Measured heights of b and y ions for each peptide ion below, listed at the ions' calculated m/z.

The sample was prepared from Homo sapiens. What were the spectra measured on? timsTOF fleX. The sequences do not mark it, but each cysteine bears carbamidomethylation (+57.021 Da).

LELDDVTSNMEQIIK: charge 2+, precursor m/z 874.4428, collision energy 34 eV
(243.134, 578) = b2 | (356.218, 324) = b3 | (373.281, 353) = y3 | (586.272, 561) = b5 | (630.382, 249) = y5 |
(685.340, 497) = b6 | (761.423, 330) = y6 | (786.388, 104) = b7 | (873.420, 69) = b8 | (875.466, 347) = y7 |
(962.498, 312) = y8 | (987.463, 283) = b9 | (1063.545, 1000) = y9 | (1162.614, 116) = y10 | (1277.641, 58) = y11 |
(1375.605, 58) = b12 | (1392.667, 145) = y12 | (1505.752, 145) = y13 | (1601.773, 150) = b14

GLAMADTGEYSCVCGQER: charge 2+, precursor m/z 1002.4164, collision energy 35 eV
(304.162, 736) = y2 | (444.228, 1000) = b5 | (489.242, 540) = y4 | (559.254, 851) = b6 | (649.272, 689) = y5 |
(660.302, 828) = b7 | (748.341, 310) = y6 | (846.366, 816) = b9 | (908.371, 540) = y7 | (995.403, 609) = y8 |
(1009.430, 460) = b10 | (1158.467, 483) = y9 | (1445.578, 770) = y12

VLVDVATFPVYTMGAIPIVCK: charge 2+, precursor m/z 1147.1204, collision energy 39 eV
(406.212, 395) = y3 | (427.255, 395) = b4 | (526.324, 441) = b5 | (597.361, 467) = b6 | (616.349, 1000) = y5 |
(698.408, 540) = b7 | (729.433, 309) = y6 | (845.477, 270) = b8 | (988.532, 270) = y9 | (1041.598, 579) = b10 |
(1089.579, 171) = y10 | (1252.643, 296) = y11 | (1448.764, 145) = y13 | (1595.832, 276) = y14

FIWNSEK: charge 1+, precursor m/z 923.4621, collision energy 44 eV
(363.187, 609) = y3 | (447.239, 1000) = b3 | (477.230, 736) = y4 | (561.282, 736) = b4 | (663.310, 563) = y5 |
(776.394, 126) = y6 | (777.357, 896) = b6

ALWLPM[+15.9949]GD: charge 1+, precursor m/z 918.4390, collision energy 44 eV
(371.208, 308) = b3 | (435.154, 1000) = y4 | (484.292, 204) = b4 | (548.238, 284) = y5 | (581.345, 373) = b5 |
(728.380, 293) = b6 | (734.318, 448) = y6